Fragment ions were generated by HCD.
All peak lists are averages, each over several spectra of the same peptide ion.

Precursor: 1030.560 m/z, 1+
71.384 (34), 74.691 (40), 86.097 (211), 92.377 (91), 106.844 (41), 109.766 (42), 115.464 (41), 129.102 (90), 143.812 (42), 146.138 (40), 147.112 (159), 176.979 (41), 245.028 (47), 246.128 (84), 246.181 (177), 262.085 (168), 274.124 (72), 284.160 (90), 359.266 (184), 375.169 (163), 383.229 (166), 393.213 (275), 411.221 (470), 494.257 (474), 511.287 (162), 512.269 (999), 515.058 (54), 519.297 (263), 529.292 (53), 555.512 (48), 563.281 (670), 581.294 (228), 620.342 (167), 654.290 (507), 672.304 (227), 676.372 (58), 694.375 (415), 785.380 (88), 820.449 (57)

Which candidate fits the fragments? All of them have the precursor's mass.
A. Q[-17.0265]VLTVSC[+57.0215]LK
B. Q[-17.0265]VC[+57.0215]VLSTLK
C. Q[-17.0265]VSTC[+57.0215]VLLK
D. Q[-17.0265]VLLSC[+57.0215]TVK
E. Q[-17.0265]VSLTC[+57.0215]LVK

Option E: Q[-17.0265]VSLTC[+57.0215]LVK.

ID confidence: very strong, 99%
Interpreted peaks:
mz,ion
86.097,immonium L/I
129.102,y1-H2O
147.112,y1
246.128,internal C[+57.0215]L-CO
246.181,y2
262.085,internal TC[+57.0215]
274.124,internal C[+57.0215]L
359.266,y3
375.169,internal LTC[+57.0215]
383.229,a4
393.213,b4-H2O
411.221,b4
494.257,b5-H2O
512.269,b5
519.297,y4
620.342,y5
654.290,b6-H2O
672.304,b6
785.380,b7
820.449,y7